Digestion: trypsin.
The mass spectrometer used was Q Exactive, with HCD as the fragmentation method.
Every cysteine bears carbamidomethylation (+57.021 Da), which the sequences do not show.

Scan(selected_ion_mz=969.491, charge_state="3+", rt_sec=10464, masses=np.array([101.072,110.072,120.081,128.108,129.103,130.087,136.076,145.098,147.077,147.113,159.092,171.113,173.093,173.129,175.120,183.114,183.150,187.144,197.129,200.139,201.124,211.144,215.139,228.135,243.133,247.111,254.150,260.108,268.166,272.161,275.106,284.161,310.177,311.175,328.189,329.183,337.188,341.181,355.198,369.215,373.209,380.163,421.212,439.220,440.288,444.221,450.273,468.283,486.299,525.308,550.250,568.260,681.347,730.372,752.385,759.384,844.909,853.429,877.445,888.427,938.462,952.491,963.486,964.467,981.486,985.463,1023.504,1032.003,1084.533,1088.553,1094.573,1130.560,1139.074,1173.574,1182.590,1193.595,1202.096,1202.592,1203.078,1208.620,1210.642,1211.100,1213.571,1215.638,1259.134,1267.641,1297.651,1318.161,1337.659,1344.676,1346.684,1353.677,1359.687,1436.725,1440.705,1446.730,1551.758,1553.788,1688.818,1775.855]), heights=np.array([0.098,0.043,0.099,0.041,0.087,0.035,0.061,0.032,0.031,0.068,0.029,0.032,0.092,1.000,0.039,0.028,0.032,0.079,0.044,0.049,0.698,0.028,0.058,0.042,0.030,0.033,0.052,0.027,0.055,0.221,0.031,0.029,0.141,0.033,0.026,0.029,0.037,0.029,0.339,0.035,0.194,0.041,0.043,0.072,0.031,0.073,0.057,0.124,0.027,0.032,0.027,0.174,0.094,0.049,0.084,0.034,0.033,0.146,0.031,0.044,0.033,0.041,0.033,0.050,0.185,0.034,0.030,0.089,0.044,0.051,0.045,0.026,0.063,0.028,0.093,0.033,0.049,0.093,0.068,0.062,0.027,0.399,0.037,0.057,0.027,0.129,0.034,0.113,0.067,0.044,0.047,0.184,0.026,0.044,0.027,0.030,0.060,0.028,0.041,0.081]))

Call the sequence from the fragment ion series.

Precursor m/z 969.491 at 3+ works out to 2905.451 Da neutral mass.

Here is the y series, read from the C-terminus and starting from water plus a proton (19.018):
y1 147.113: +128.095 = K
y2 310.177: +163.064 = Y
y3 439.220: +129.043 = E
y4 568.260: +129.040 = E
y5 681.347: +113.087 = L/I
y6 752.385: +71.038 = A
y7 853.429: +101.044 = T
y8 981.486: +128.057 = Q
y9 1094.573: +113.087 = L/I
y10 1208.620: +114.047 = N
y11 1337.659: +129.039 = E
y12 1436.725: +99.066 = V
y13 1551.758: +115.033 = D
y14 1688.818: +137.060 = H
y15 1775.855: +87.037 = S
Subtract the last y ion from the whole peptide (MH+): 1130.60 = an unread stretch

From a start of one proton (1.007), the b ions read from the N-terminal end:
b2 201.124: +200.117 = a gap that could be L/I + S, or T + V
b3 272.161: +71.037 = A
b4 373.209: +101.048 = T
b5 486.299: +113.090 = L/I

The complement of y 1775.855 lies 645.31 from b 486.299: an unread stretch

Putting the steps together: <200.117>ATL<645.31>SHDVENLQTALEEYK. This is not a full sequence. Each L may be isoleucine.

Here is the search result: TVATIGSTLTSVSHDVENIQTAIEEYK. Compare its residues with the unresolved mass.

- TV: calculated 200.116, observed 200.117
- GSTLTSV: calculated 645.333, observed 645.31
The whole peptide comes to 2905.456 Da, against 2905.451 measured.

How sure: high
Peak labels: 147.113 = y1 +K; 310.177 = y2 +Y; 439.220 = y3 +E; 568.260 = y4 +E; 681.347 = y5 +I; 341.181 = y5 2+; 752.385 = y6 +A; 853.429 = y7 +T; 981.486 = y8 +Q; 1094.573 = y9 +I; 1208.620 = y10 +N; 1337.659 = y11 +E; 1436.725 = y12 +V; 1551.758 = y13 +D; 1688.818 = y14 +H; 844.909 = y14 2+; 1775.855 = y15 +S; 888.427 = y15 2+; 1032.003 = y18 2+ +TSV; 1088.553 = y19 2+ +L; 1139.074 = y20 2+ +T; 1182.590 = y21 2+ +S; 1211.100 = y22 2+ +G; 1267.641 = y23 2+ +I; 1318.161 = y24 2+ +T; 1353.677 = y25 2+ +A; 201.124 = b2 +TV; 272.161 = b3 +A; 373.209 = b4 +T; 486.299 = b5 +I; 963.486 = b19 2+; 129.103 = y1-H2O; 130.087 = y1-NH3; 147.077 = y2-NH3 2+; 421.212 = y3-H2O; 550.250 = y4-H2O; 964.467 = y8-NH3; 1130.560 = y20-NH3 2+; 1173.574 = y21-H2O 2+; 1202.096 = y22-H2O 2+; 1202.592 = y22-NH3 2+; 1259.134 = y23-NH3 2+; 1344.676 = y25-H2O 2+; 183.114 = b2-H2O; 254.150 = b3-H2O; 355.198 = b4-H2O; 468.283 = b5-H2O; 525.308 = b6-H2O; 173.129 = a2; 145.098 = int(AT-CO); 171.113 = int(VA); 173.093 = int(AT); 187.144 = int(TI-CO); 197.129 = int(TI-H2O); 200.139 = int(NI-CO); 215.139 = int(TI); 228.135 = int(NI); 243.133 = int(IE); 101.072 = immonium Q; 110.072 = immonium H; 136.076 = immonium Y